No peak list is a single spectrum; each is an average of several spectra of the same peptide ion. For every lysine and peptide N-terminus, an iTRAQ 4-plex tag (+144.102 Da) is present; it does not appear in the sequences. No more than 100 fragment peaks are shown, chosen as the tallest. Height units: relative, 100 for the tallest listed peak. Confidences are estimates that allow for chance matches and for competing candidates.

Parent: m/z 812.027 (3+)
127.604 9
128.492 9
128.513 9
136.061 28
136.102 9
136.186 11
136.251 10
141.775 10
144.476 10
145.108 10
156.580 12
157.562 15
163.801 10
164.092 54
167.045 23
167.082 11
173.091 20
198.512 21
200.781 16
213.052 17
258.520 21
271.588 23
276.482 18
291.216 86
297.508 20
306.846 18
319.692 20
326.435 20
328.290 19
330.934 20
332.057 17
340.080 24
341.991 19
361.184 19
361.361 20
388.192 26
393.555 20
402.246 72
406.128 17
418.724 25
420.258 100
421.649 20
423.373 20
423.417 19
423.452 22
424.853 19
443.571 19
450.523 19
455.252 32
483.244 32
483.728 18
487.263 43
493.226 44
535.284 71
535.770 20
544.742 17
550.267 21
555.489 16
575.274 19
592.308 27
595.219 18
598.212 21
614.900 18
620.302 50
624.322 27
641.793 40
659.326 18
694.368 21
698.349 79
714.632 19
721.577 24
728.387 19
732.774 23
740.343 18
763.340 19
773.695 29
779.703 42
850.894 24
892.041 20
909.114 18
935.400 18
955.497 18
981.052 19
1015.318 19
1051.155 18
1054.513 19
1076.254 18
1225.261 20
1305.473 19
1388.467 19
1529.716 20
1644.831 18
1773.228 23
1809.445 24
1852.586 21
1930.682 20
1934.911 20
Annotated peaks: 291.216 (y1 +K), 420.258 (y2 +E), 535.284 (y3 +D), 698.349 (y4 +Y), 1054.513 (y7 +NEL), 483.244 (b3 +SNH), 620.302 (b4 +H), 493.226 (b7^2 +HNN), 402.246 (y2-H2O), 641.793 (b10-H3PO4^2), 763.340 (b12-H3PO4^2), 455.252 (a3), 592.308 (a4), 145.108 (tag ion)
Candidates:
- SNHHHNNIS[Phospho]DNELYDEK, probability 0.99
Modifications: phosphorylation on S9
Theoretical neutral mass: 2433.0590 Da
Residues the ladder does not order: S1-H3, H5-N7, I8-D10, N11-L13

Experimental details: Taxon: Plasmodium falciparum. Fragmentation mode: HCD.